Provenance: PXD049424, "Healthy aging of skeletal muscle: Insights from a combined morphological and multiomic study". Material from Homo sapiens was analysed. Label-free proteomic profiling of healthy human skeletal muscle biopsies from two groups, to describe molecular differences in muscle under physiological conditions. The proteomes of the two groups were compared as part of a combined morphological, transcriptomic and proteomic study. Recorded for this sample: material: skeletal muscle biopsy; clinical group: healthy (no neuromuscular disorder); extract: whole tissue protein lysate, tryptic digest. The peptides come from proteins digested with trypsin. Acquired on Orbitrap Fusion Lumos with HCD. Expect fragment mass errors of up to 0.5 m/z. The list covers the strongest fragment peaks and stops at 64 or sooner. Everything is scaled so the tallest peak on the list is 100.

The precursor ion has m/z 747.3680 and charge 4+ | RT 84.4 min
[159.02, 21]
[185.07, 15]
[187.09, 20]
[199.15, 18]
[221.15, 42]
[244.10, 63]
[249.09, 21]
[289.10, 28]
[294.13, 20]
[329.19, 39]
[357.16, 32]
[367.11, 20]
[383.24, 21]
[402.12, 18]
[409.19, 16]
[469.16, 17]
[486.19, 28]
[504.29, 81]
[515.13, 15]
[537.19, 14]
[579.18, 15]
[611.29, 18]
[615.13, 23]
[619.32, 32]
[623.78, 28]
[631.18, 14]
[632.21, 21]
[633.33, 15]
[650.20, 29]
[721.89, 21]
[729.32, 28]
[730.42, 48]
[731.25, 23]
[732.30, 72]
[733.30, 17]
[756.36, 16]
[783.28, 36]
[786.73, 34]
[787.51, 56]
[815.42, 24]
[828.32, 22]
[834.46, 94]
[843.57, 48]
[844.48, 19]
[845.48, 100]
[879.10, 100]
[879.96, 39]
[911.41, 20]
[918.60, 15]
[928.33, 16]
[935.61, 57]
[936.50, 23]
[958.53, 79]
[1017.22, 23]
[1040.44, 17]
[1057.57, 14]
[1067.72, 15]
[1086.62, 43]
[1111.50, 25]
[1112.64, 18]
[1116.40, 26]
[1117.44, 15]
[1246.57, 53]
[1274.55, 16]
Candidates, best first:
1) DAGIEPGPDTYLALLNAYAEKGDIDHVK picked at isotope +1 | 55%
Fragment matches:
- y3, 383.24
- y5, 611.29
- y7, 783.28
- y8, 911.41
- y9, 1040.44
- y10, 1111.50
- y11, 1274.55
- y13^2+, 730.42
- y14^2+, 786.73
- y15^2+, 843.57
- y16^2+, 879.10
- y17^2+, 935.61
- y18^2+, 1017.22
- y19^2+, 1067.72
- b2, 187.09
- b3, 244.10
- b4, 357.16
- b5, 486.19
- b11, 1116.40
- a2, 159.02
- y10 13C, 1112.64
- b11 13C, 1117.44